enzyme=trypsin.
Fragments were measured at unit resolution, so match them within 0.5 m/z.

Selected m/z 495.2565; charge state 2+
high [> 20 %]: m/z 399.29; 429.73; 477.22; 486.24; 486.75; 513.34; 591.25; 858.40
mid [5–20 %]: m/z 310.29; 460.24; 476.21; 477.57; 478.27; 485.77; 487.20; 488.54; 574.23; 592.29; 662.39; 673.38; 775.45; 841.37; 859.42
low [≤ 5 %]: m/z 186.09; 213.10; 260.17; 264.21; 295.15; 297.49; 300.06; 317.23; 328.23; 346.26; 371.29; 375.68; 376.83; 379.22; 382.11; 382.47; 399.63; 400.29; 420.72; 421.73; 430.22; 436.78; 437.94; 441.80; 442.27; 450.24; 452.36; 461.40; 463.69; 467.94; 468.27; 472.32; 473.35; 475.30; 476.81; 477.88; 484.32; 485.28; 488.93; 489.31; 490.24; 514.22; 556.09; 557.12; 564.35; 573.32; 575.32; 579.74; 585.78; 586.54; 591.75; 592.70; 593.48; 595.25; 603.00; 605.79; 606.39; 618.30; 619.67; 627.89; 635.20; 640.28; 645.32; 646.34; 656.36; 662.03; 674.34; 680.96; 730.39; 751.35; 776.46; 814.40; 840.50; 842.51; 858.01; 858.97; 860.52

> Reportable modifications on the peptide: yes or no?
Yes, the peptide bears carbamidomethylation on C6.

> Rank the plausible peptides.
* ITIANC[Carbamidomethyl]GQL (almost certain, 99%)

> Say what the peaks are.
y3 317.23 | y4 477.22 | y5 591.25 | y6 662.39 | y7 775.45 | b3 328.23 | b4 399.29 | b5 513.34 | b6 673.38 | b8 858.40 | y4-17 460.24 | y5-18 573.32 | y5-17 574.23 | b3-18 310.29 | b6-17 656.36 | b8-18 840.50 | b8-17 841.37 | a4 371.29 | parent-18^2 486.75 | y4-17 13C 461.40 | b5 13C 514.22 | y5-17 13C 575.32 | b6 13C 674.34 | y7 13C 776.46 | b8-17 13C 842.51

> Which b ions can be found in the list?
b3, b4, b5, b6 and b8.